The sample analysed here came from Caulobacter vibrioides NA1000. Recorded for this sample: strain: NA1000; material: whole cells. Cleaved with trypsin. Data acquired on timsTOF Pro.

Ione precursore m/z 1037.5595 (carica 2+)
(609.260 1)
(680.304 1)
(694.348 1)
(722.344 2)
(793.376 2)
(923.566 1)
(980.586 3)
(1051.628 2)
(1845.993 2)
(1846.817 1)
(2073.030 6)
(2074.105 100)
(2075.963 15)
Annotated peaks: 609.260 b6, 694.348 a7, 722.344 b7, 793.376 b8, 923.566 y9, 980.586 y10, 1051.628 y11, 1845.993 y19, 2074.105 precursor
Match: IDGGEHLAMVAGPLTGAPLVR
Probability: 90%
Formula: C91H152N26O27S
Monoisotopic mass: 2073.1041 Da
Precursor mass error: +0.2 ppm
Bond coverage: 7 of 20
Protein match: Multifunctional fusion protein (ribA, A0A0H3C6U2)
Species: Caulobacter vibrioides
Measured neutral mass: 2073.104 Da